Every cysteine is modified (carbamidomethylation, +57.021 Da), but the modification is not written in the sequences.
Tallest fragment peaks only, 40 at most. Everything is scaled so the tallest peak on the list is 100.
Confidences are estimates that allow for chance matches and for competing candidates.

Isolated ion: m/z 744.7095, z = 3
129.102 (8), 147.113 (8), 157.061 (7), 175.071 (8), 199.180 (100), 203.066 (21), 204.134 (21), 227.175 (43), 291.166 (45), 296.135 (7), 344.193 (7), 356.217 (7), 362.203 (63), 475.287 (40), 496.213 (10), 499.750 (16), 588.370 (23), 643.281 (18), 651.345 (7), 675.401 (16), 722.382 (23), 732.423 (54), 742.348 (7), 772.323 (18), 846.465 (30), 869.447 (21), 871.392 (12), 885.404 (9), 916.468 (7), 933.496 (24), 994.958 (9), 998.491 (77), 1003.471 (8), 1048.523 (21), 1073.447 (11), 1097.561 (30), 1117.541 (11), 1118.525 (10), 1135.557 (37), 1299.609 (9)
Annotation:
y(1) +K	147.113
y(2) +G	204.134
y(3) +S	291.166
y(4) +A	362.203
y(5) +I	475.287
y(6) +L	588.370
y(7) +S	675.401
y(8) +G	732.423
y(9) +N	846.465
y(10) +S	933.496
y(11) +D	1048.523
y(12) +S	1135.557
y(20)^2	1003.471
b(2) +LL	227.175
b(3) +E	356.217
b(6) +ASH	651.345
b(7) +A	722.382
b(8) +F	869.447
b(9) +E	998.491
b(9)^2	499.750
b(10) +V	1097.561
b(12) +SD	1299.609
y(1)-18	129.102
y(4)-18	344.193
y(10)-17	916.468
y(12)-18	1117.541
y(12)-17	1118.525
y(20)-17^2	994.958
a(2)	199.180
int. SD-28	175.071
int. SD	203.066
int. ASH	296.135
Top candidate: LLEASHAFEVSDSNGSLIASGK
Posterior probability: 0.99
Modifications: none; Formula: C96H154N26O35; Theoretical neutral mass: 2231.1070 Da; Matched intensity: 90%; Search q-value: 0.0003; Residues the ladder does not order: A4-H6

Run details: The sample derives from Sus scrofa domesticus. Proteolytic enzyme: trypsin. Setup: Q Exactive Plus, HCD.